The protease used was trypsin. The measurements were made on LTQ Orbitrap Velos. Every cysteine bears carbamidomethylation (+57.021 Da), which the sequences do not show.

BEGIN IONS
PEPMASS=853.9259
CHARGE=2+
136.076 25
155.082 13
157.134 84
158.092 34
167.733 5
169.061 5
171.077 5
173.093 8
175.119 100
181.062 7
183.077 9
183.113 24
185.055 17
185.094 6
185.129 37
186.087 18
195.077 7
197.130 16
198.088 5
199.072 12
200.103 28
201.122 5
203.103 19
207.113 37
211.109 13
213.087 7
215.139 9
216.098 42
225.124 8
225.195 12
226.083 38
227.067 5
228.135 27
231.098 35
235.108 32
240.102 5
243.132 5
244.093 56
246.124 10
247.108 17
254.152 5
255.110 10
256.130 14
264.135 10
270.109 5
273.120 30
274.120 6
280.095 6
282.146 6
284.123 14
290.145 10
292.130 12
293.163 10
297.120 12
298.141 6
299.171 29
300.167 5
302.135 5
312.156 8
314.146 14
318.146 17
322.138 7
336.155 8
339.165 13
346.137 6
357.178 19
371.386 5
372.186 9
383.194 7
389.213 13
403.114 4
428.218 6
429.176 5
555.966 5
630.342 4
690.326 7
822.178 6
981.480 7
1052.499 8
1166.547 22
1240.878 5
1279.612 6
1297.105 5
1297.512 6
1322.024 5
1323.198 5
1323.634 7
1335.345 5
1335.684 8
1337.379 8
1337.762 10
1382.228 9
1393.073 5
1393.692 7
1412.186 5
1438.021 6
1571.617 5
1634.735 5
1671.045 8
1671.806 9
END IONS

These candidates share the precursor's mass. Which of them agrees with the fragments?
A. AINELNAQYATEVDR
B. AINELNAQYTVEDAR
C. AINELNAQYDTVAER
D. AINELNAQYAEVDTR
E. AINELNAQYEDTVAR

Answer: A, AINELNAQYATEVDR. The b and y ion matches total 10 for A, 8 for B, 8 for C, 8 for D and 8 for E.

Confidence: 0.99
Fragment ions: y1 = 175.119, y2 = 290.145, y3 = 389.213, y8 = 981.480, y9 = 1052.499, y10 = 1166.547, y11 = 1279.612, b2 = 185.129, b3 = 299.171, b4 = 428.218, y1-NH3 = 158.092, y2-NH3 = 273.120, y3-NH3 = 372.186, b3-NH3 = 282.146, a2 = 157.134, internal ATE-H2O = 284.123, internal ATE = 302.135, internal NAQ = 314.146, internal YAT-H2O = 318.146, internal YAT = 336.155, internal INE-H2O = 339.165, internal INE = 357.178, immonium Y = 136.076